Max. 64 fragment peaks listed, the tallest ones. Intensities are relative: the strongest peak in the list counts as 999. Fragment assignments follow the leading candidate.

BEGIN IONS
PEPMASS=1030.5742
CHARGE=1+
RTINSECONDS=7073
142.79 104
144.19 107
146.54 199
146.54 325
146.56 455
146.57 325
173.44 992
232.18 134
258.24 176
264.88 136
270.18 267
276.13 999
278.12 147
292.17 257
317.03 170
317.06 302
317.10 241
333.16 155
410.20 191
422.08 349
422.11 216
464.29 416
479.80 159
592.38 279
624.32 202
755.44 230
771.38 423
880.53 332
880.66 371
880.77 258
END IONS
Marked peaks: {"276.13": "b3", "771.38": "b7", "464.29": "y4", "592.38": "y5", "755.44": "y6", "624.32": "b6"}
Proposed sequence: GAFYKGFIK - confident, 99%
Modifications: none; Monoisotopic mass: 1029.5648 Da; Backbone bonds with an ion: 5 of 8; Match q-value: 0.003; Source protein: RNA-binding protein FXR1 (FXR1, P51114); Position in protein: 13-21; Species: Homo sapiens

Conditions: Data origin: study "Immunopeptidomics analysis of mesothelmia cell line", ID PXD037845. Organism(s): Homo sapiens. The spectra come from peptides that were not subjected to protease digestion. Note that the instrument was Orbitrap Fusion.